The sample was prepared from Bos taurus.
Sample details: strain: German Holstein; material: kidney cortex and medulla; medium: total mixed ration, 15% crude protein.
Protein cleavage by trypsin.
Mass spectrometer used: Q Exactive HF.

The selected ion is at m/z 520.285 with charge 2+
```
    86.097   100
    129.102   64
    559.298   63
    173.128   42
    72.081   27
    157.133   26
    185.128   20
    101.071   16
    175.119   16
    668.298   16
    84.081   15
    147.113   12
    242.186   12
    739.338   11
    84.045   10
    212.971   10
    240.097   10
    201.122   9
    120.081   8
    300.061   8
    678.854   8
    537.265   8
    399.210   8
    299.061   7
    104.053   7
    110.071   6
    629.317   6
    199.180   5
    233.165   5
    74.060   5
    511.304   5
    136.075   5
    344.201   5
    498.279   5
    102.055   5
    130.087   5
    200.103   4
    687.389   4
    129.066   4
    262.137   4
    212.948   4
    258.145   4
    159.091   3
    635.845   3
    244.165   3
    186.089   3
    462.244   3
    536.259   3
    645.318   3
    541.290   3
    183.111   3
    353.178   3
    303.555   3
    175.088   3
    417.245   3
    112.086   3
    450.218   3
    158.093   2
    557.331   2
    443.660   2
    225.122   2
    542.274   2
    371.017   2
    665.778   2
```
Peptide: (pyro)-QQLKPTWR (0.90)
Modified residues: cyclisation to pyroglutamate on the N-terminus
Theoretical neutral mass: 1038.5611 Da
Share of listed intensity explained: 39%
Cleavages seen: 5 of 7
Residues whose order the peaks leave open: Q1-Q2, T6-W7
Peaks accounted for:
86.10,imm(L/I)
559.30,y4+
101.07,imm(Q)
175.12,y1+
84.08,imm(K-NH3)
84.05,a1+
240.10,b2+
74.06,imm(T)
344.20,y5++
687.39,y5+
159.09,imm(W)
462.24,y3+
541.29,y4-H2O+
353.18,b3+
112.09,imm(R-NH3)
158.09,y1-NH3+
542.27,y4-NH3+